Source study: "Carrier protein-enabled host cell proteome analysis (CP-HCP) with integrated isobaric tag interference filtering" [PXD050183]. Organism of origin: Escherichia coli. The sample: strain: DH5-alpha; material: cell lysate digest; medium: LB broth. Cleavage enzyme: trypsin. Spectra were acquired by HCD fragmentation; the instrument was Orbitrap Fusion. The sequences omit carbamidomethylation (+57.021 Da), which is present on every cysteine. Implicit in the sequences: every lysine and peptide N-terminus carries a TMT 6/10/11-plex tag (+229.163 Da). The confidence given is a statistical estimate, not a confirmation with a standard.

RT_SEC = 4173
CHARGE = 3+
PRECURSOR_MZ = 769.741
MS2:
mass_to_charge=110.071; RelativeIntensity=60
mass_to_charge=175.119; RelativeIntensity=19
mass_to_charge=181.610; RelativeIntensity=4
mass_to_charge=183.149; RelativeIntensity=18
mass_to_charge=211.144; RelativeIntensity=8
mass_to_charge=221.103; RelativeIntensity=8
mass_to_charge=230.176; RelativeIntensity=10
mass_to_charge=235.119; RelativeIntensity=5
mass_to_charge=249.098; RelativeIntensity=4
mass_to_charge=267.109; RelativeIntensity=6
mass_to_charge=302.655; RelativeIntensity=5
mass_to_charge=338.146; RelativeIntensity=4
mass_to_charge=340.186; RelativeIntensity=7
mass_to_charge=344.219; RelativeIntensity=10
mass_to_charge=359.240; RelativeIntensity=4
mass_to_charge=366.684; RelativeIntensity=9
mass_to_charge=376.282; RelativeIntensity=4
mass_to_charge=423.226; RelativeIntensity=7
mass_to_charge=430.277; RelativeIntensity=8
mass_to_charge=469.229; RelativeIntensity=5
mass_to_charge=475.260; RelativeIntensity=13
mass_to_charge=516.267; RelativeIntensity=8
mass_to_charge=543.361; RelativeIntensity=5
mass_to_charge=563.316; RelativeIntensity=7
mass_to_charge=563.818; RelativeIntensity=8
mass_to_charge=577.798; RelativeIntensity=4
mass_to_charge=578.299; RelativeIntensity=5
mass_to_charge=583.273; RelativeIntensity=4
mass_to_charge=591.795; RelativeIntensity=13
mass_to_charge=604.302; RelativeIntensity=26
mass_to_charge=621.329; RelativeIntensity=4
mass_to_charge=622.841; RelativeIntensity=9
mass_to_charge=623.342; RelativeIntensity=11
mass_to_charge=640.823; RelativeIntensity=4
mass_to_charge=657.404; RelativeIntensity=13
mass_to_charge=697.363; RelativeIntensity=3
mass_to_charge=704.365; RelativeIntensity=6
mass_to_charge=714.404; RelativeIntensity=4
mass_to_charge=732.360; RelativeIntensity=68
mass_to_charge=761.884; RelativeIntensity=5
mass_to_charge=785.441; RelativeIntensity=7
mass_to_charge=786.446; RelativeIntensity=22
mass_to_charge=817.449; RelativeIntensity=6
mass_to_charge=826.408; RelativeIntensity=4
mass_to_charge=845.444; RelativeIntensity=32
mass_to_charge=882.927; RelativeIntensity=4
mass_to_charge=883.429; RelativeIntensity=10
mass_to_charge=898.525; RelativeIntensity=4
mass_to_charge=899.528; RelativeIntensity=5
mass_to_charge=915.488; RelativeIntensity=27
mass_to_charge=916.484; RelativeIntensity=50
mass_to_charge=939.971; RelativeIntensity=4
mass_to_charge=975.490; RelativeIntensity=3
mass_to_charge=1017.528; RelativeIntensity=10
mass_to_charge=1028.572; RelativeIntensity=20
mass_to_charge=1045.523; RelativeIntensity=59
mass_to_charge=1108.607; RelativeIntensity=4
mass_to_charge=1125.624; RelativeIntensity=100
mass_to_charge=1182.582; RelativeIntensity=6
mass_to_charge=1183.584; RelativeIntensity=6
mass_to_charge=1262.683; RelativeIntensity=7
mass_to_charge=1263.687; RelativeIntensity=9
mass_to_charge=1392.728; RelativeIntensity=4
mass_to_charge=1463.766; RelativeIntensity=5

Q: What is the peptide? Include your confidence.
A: NMEQIAEHPLEENLAALR
Estimated confidence: firm

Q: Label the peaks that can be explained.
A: immonium H at 110.071 | y1 at 175.119 | int PL-CO at 183.149 | int PL at 211.144 | int HP at 235.119 | int EH-H2O at 249.098 | int EH at 267.109 | int AEH at 338.146 | int PLE at 340.186 | b1 at 344.219 | y3 at 359.240 | y4 at 430.277 | int PLEE at 469.229 | b2 at 475.260 | y5 at 543.361 | y10 2+ at 563.316 | y10 2+ iso1 at 563.818 | b8-NH3 2+ at 583.273 | b8 2+ at 591.795 | b3 at 604.302 | y11-H2O 2+ at 622.841 | y11-NH3 2+ at 623.342 | y6 at 657.404 | a4 at 704.365 | b4 at 732.360 | y7 at 786.446 | a5 at 817.449 | b5 at 845.444 | b13 2+ at 882.927 | y8 at 915.488 | b6 at 916.484 | a7 at 1017.528 | y9 at 1028.572 | b7 at 1045.523 | y10-NH3 at 1108.607 | y10 at 1125.624 | b8 at 1182.582 | b8 iso1 at 1183.584 | y11 at 1262.683 | y11 iso1 at 1263.687 | b10 at 1392.728